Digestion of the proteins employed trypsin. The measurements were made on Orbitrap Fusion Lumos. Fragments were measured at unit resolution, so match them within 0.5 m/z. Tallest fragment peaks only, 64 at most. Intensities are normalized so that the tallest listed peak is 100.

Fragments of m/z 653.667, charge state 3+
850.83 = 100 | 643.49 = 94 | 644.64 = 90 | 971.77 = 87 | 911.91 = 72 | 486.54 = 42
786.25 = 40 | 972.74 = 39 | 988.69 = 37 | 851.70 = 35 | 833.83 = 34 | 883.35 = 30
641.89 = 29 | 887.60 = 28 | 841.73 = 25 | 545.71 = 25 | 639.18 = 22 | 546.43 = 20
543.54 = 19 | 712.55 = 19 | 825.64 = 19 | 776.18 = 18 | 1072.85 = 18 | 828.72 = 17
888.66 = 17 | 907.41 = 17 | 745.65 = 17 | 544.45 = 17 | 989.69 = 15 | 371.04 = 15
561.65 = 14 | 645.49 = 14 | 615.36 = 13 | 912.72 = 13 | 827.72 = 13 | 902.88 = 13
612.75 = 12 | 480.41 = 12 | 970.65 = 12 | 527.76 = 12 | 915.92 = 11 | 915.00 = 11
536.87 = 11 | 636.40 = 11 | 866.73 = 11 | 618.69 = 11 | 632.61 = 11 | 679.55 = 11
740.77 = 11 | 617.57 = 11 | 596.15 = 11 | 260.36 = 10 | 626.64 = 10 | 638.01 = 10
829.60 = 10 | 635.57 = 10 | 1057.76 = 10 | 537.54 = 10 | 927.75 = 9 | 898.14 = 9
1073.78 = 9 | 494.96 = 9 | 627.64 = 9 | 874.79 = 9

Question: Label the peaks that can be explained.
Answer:
260.36 → y2
371.04 → b7^2
480.41 → b5
486.54 → y8^2
494.96 → b9^2
543.54 → b10^2
617.57 → y5
643.49 → b6
712.55 → a7
740.77 → y12^2
745.65 → y6
776.18 → y13^2
786.25 → b14^2
833.83 → y14^2
841.73 → b15-H2O^2
850.83 → b15^2
883.35 → y15^2
887.60 → b8
888.66 → b8 M+1
898.14 → b16-H2O^2
907.41 → b16^2
911.91 → y16^2
970.65 → b9-H2O
971.77 → y8
972.74 → y8 M+1
988.69 → b9
989.69 → b9 M+1
1072.85 → y9
1073.78 → y9 M+1

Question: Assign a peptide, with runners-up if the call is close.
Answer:
- HGVDAYPFTPEKLDEIK - 99%

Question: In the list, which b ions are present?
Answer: b5, b6, b7, b8, b9, b10, b14, b15 and b16.

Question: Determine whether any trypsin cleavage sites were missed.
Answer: 1 missed: after K12.

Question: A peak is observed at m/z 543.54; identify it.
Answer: Assignment for m/z 543.54: b10^2, i.e. the first 10 residues (HGVDAYPFTP), charge 2+.

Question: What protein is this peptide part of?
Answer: protein-disulfide reductase (SELMODRAFT_440252, D8RAI0), residues 320 to 336; the same sequence is also encoded elsewhere (other genes: 1).